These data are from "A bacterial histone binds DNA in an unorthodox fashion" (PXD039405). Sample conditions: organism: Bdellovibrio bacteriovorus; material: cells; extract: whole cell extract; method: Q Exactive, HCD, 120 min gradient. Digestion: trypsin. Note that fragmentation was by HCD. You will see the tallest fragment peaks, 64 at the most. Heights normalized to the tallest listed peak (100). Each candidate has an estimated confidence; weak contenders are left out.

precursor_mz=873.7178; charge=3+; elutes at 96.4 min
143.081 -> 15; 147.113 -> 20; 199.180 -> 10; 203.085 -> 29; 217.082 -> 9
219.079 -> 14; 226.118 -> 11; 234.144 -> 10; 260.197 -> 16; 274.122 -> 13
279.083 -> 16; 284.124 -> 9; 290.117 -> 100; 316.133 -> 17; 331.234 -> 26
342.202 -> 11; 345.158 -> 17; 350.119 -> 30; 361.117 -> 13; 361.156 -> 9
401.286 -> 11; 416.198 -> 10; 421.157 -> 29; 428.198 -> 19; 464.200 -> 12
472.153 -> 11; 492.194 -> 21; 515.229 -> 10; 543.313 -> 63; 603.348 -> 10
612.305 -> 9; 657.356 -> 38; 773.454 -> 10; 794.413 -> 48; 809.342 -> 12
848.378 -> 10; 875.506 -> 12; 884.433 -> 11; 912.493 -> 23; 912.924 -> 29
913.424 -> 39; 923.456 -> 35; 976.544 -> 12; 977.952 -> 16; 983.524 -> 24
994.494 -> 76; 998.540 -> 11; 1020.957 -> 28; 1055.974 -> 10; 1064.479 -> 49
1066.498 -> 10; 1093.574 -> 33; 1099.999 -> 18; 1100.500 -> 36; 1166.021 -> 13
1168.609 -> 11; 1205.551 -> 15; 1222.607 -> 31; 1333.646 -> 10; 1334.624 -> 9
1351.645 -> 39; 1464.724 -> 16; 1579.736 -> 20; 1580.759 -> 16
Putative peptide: AAM[+15.9949]MASSEGGMDIEEVAEHNPDAIK [0.65]; alternatively AAMM[+15.9949]ASSEGGMDIEEVAEHNPDAIK [0.35]
Too few site-determining ions to place the modification firmly.
Protein's organism: Bdellovibrio bacteriovorus
What each peak is (first sequence): 290.117 is b3, 994.494 is y9, 543.313 is y5, 1064.479 is y20²⁺, 794.413 is y7, 1351.645 is y12, 913.424 is y17²⁺ 13C, 657.356 is y6, 1100.500 is y21²⁺ 13C, 923.456 is y8, 1222.607 is y11, 350.119 is internal AM[+15.9949]M, 203.085 is internal MA, 912.924 is y17²⁺, 421.157 is b4, 1020.957 is y19²⁺, 331.234 is y3, 492.194 is b5, 147.113 is y1, 428.198 is b5-CH4SO, 1099.999 is y21²⁺, 279.083 is internal M[+15.9949]M, 1464.724 is y13, 260.197 is y2, 143.081 is b2, 219.079 is internal AM[+15.9949], 361.117 is internal GGMD, 464.200 is a5, 226.118 is b3-CH4SO, 515.229 is b6-CH4SO, 1333.646 is y12-H2O, 1055.974 is y20-NH3²⁺, 217.082 is internal SE, 284.124 is internal PDA, 1334.624 is y12-NH3